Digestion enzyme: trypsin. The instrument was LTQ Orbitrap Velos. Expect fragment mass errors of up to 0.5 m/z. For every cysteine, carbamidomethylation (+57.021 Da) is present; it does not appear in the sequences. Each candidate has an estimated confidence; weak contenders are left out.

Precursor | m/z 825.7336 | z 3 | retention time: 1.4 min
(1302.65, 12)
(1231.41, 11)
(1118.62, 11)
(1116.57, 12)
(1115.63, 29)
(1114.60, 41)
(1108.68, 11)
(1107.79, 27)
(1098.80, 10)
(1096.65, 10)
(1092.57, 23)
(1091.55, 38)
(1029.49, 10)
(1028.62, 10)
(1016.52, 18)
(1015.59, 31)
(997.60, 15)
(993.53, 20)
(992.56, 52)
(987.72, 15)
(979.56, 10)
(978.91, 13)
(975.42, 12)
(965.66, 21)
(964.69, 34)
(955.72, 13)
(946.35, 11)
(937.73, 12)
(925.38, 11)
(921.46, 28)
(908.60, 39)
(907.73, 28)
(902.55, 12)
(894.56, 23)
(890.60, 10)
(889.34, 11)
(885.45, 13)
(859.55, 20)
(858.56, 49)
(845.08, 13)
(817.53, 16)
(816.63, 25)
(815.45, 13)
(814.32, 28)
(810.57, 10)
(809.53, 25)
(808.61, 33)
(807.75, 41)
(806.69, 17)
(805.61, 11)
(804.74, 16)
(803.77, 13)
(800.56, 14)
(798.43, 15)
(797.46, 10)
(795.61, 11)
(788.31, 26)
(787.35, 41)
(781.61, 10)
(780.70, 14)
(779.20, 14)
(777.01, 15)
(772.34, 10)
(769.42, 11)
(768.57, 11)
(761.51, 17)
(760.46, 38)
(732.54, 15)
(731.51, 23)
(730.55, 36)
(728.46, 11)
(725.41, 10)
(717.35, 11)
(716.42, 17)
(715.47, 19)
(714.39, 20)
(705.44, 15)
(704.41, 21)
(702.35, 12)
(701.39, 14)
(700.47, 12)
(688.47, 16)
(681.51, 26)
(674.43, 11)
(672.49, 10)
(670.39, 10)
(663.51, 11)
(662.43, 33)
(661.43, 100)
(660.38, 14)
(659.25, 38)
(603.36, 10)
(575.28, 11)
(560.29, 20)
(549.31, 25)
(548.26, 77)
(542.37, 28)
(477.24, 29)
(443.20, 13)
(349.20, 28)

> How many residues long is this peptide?
A total of 22 residues.

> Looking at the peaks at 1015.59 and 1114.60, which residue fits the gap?
Here the gap is 99.01, a match for valine (V) with its residue mass of 99.07.

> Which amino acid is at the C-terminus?
R, arginine.

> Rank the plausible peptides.
LASTEWVDIVNEDNEVIAQSSR
Assignment confidence: almost certain, 99%

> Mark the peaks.
349.20 y3, 477.24 y4, 548.26 y5, 549.31 y5 M+1, 661.43 y6, 662.43 y6 M+1, 681.51 y12^2+, 760.46 y7, 761.51 y7 M+1, 787.35 b7 or y14^2+, 845.08 y15^2+, 858.56 b15^2+, 894.56 y16^2+, 964.69 b17^2+, 987.72 y17^2+, 1015.59 b9, 1016.52 b9 M+1, 1107.79 b20^2+, 1114.60 b10, 1115.63 b10 M+1, 1118.62 y10